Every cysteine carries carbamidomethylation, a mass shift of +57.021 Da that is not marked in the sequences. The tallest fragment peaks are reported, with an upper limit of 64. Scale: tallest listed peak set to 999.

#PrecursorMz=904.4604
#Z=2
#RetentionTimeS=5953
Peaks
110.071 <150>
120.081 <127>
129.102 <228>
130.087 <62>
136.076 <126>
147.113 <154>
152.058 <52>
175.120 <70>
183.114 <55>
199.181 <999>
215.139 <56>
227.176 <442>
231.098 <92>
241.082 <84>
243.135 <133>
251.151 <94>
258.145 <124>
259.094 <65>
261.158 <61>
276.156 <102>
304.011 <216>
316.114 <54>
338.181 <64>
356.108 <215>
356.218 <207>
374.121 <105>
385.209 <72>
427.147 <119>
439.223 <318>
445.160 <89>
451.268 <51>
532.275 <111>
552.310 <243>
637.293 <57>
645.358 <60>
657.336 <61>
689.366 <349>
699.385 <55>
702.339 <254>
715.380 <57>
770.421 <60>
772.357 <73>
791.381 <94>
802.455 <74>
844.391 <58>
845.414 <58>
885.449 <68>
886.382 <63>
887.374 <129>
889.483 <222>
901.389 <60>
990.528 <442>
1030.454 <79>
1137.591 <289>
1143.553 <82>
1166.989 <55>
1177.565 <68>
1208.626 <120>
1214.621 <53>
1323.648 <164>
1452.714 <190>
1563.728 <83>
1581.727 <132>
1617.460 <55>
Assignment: LIEEDAFTSIHIYEK
Est. probability: 0.99
Next best: none found
Elemental formula: C83H126N18O27; Monoisotopic mass: 1806.9040 Da; Bonds covered: 13 of 14; Protein match: Multifunctional fusion protein (rpoB, A0ABN0B7Z4); Stretches of unproven order: none
What each peak is:
110.07 → immonium H
120.08 → immonium F
129.10 → y1-H2O
130.09 → y1-NH3
136.08 → immonium Y
147.11 → y1
199.18 → a2
215.14 → IE-CO internal
227.18 → b2
231.10 → EE-CO internal
241.08 → EE-H2O internal
243.14 → IE internal
251.15 → IH internal
258.15 → y2-H2O
259.09 → EE internal
276.16 → y2
316.11 → EDA internal
338.18 → SIH internal
356.11 → EED-H2O internal
356.22 → b3
374.12 → EED internal
439.22 → y3
445.16 → EEDA internal
451.27 → SIHI internal
552.31 → y4
689.37 → y5
791.38 → y13 2+
802.46 → y6
889.48 → y7
990.53 → y8
1137.59 → y9
1208.63 → y10
1323.65 → y11
1452.71 → y12
1563.73 → y13-H2O
1581.73 → y13

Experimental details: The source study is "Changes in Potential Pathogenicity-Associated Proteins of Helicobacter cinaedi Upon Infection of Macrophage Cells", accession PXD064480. This sample is of Helicobacter cinaedi CCUG 18818 = ATCC BAA-847 origin. Conditions of this sample: strain: ATCC BAA-847. Enzyme used for proteolysis: trypsin. Which instrument? Q Exactive HF.